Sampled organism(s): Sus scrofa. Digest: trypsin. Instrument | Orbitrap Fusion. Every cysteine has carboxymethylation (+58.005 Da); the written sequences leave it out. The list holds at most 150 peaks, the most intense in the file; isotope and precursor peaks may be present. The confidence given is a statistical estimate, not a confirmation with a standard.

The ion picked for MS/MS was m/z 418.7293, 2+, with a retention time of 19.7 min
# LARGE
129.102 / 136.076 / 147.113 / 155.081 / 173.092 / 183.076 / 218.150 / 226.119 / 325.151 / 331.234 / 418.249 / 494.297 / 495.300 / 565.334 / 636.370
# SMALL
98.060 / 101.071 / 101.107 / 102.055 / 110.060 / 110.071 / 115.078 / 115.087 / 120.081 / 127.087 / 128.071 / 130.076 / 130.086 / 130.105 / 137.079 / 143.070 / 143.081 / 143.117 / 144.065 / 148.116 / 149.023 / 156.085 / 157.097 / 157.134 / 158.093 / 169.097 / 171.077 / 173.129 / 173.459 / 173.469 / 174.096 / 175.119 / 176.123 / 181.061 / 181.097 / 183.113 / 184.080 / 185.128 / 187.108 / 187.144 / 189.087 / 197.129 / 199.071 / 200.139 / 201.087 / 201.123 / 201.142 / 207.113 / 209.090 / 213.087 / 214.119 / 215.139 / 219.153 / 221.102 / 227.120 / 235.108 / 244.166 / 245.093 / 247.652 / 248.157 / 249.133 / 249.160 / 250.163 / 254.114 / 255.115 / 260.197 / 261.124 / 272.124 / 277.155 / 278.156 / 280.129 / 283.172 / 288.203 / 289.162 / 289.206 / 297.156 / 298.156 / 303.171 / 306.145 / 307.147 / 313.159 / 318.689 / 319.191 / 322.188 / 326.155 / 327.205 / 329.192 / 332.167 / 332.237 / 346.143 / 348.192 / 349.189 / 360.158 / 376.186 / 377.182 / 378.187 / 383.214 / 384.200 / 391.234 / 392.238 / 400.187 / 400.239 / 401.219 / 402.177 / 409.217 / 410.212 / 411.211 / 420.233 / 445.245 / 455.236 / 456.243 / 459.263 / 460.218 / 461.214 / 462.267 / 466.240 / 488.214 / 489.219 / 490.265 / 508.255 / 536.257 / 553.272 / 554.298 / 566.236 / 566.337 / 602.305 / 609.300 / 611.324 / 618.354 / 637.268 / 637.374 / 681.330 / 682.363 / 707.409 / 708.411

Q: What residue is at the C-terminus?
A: K (lysine).

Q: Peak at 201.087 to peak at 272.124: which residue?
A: The residue matching the gap of 71.037 is alanine (A), residue mass 71.037.

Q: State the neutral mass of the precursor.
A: Using (m/z − 1.00728) × 2, the mass is 835.444 Da.

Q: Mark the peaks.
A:
mz,ion
147.113,y1 +K
218.150,y2 +A
331.234,y3 +I
494.297,y4 +Y
247.652,y4(2+)
565.334,y5 +A
283.172,y5(2+)
636.370,y6 +A
318.689,y6(2+)
707.409,y7 +A
201.087,b2 +EA
272.124,b3 +A
129.102,y1-H2O
130.086,y1-NH3
200.139,y2-H2O
201.123,y2-NH3
183.076,b2-H2O
254.114,b3-H2O
325.151,b4-H2O
488.214,b5-H2O
102.055,a1
173.092,a2
410.212,precursor-NH3(2+)
115.087,int(AA-CO)
143.081,int(AA)
157.134,int(IA-CO)
185.128,int(IA)
207.113,int(AY-CO)
235.108,int(AY)
249.160,int(YI-CO)
277.155,int(YI)
306.145,int(AAY)
348.192,int(AYI)
377.182,int(AAAY)
101.107,imm K
136.076,imm Y
130.105,y1-H2O M+1
137.079,imm Y M+1
148.116,y1 M+1
184.080,b2-H2O M+1
201.142,y2-H2O M+1
219.153,y2 M+1
248.157,y4(2+) M+1
250.163,int(YI-CO) M+1
255.115,b3-H2O M+1
278.156,int(YI) M+1
307.147,int(AAY) M+1
319.191,y6(2+) M+1
326.155,b4-H2O M+1
332.237,y3 M+1
378.187,int(AAAY) M+1
489.219,b5-H2O M+1
495.300,y4 M+1
566.337,y5 M+1
637.374,y6 M+1
708.411,y7 M+1

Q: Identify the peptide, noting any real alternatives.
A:
1. EAAAYIAK: 99%
Probable co-eluting peptide: GVGASGSFR, 2+, precursor 419.21. Ions: b2 157.097, y1 175.119, b3 214.119, y2 322.188, y3 409.217, y4 466.240, y5 553.272, y7 681.330